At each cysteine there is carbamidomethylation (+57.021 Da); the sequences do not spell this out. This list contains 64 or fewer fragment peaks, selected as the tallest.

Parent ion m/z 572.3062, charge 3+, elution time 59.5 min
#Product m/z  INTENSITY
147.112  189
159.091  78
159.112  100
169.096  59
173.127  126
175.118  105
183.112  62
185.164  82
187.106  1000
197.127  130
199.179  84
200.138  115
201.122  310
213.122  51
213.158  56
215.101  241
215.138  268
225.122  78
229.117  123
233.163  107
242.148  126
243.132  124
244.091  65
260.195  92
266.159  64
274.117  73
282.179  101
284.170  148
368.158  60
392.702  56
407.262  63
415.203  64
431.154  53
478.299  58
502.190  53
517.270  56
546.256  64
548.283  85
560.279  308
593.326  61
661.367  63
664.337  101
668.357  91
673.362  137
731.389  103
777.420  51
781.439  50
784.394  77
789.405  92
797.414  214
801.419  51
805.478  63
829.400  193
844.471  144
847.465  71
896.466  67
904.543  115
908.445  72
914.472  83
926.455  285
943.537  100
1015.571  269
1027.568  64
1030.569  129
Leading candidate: ELLKDSLDQIFEHK (fairly high)
Modifications: none | Chemical formula: C77H123N19O25 | Calculated mass: 1713.8938 Da | Mass error: +1.8 ppm | Intensity explained: 23% | Bond coverage: 6 of 13 | Residues the ladder does not order: E1-L2, L3-D8, F11-E12
Annotation: {"y4+": 560.279, "a2+": 215.138, "y1+": 147.112, "y2+": 284.170, "y5+": 673.362, "b2+": 243.132, "b6-H2O+": 668.357, "b8+": 914.472, "b2-H2O+": 225.122, "y6-NH3+": 784.394, "b8-H2O+": 896.466, "y2-H2O+": 266.159, "y6-NH3++": 392.702, "y6+": 801.419, "b7-H2O+": 781.439}

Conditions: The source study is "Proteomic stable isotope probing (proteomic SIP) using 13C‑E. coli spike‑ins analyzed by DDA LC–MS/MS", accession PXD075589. Conditions of this sample: organism: mouse gut microbiome with Escherichia coli spike-in; material: feces peptides spiked with E. coli peptides; treatment: 13C-labeled E. coli peptide spike-in; dose: 50 atom% 13C. enzyme=trypsin. For these measurements the instrument was Orbitrap Fusion and fragmentation was done by HCD.